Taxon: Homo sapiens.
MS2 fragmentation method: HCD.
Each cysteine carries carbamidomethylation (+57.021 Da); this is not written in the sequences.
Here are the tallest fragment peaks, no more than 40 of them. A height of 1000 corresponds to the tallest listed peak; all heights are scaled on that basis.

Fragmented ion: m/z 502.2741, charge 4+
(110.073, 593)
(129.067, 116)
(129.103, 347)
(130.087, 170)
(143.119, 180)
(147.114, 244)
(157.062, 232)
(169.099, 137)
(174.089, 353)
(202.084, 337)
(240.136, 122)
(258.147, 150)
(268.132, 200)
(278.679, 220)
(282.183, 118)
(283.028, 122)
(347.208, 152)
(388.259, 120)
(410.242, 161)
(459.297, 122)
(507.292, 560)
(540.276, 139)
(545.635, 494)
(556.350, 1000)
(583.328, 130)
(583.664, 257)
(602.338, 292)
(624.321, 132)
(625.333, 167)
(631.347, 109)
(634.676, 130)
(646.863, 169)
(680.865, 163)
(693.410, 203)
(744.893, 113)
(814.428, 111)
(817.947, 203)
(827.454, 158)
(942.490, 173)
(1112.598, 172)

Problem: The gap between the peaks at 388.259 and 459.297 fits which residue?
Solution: Gap 71.038: alanine (A), residue mass 71.037.

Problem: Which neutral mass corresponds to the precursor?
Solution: It comes to 2005.067 Da, via (m/z − 1.00728) × 4.

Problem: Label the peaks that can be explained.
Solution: 556.35 is y5; 110.07 is imm. H; 507.29 is y14+++; 545.64 is y15+++; 174.09 is a2; 129.10 is y1-H2O; 202.08 is b2; 602.34 is y17+++; 583.66 is y16+++ isotope; 147.11 is y1; 278.68 is y5++; 693.41 is y6; 817.95 is y15++; 130.09 is y1-NH3; 646.86 is y12++; 410.24 is int(PALQ); 347.21 is y6++; 258.15 is y2-NH3; 540.28 is b16+++; 169.10 is int(PA); 583.33 is y16+++; 459.30 is y4; 388.26 is y3; 282.18 is int(PAL); 631.35 is y18+++

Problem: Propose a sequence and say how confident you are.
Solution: {"NSGLDARPGFGLQHPALQK": 0.99}